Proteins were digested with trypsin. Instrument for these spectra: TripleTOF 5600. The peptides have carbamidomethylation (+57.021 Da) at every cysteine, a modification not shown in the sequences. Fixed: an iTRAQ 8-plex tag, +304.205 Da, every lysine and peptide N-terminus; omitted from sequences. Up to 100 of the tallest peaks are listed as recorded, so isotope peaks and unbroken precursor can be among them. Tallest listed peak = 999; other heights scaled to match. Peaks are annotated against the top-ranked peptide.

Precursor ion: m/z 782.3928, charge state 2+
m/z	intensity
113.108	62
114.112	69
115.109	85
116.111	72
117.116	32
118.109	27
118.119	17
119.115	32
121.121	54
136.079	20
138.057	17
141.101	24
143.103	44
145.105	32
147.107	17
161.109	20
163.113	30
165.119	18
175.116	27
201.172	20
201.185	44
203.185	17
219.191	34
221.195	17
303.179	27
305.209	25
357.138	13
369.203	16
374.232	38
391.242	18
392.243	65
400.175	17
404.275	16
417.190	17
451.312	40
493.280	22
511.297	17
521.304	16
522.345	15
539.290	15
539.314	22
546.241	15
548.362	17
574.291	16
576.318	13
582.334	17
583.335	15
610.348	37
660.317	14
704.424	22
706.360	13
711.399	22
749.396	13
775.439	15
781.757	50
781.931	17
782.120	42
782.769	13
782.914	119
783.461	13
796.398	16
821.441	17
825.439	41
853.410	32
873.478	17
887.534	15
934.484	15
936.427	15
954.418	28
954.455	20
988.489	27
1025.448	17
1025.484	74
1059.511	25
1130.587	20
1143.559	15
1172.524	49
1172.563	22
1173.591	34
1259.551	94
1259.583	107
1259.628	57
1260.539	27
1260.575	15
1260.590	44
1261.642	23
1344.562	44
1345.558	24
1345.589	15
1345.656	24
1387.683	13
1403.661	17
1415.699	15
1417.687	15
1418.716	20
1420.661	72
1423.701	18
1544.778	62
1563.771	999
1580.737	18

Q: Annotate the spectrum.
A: 175.116 y1 +R, 303.179 y2 +Q, 853.410 y8, 954.455 y9 +T, 1025.484 y10 +A, 1172.563 y11 +F, 392.243 b1 +S, 539.314 b2 +F, 610.348 b3 +A, 711.399 b4 +T, 825.439 b6 +GG, 988.489 b7 +Y, 1130.587 b9 +AA, 1261.642 b10 +M, 417.190 y3-NH3, 936.427 y9-H2O, 521.304 b2-H2O, 113.108 tag reporter, 114.112 tag reporter, 115.109 tag reporter, 116.111 tag reporter, 117.116 tag reporter, 118.109 tag reporter, 118.119 tag reporter, 119.115 tag reporter, 121.121 tag reporter

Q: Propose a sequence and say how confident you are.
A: SFATGGYAAMQR
Match confidence: 99%

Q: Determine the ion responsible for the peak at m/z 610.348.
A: m/z: 610.348 | Ion: b3 | Description: the first 3 residues (SFA), charge 1+

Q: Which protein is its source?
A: Phospho-2-dehydro-3-deoxyheptonate aldolase (Ahy_B10g101915, A0A444X0M0), residues 241 to 252 (other genes whose proteins hold it: 1).

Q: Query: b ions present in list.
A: b1, b2, b3, b4, b6, b7, b9 and b10.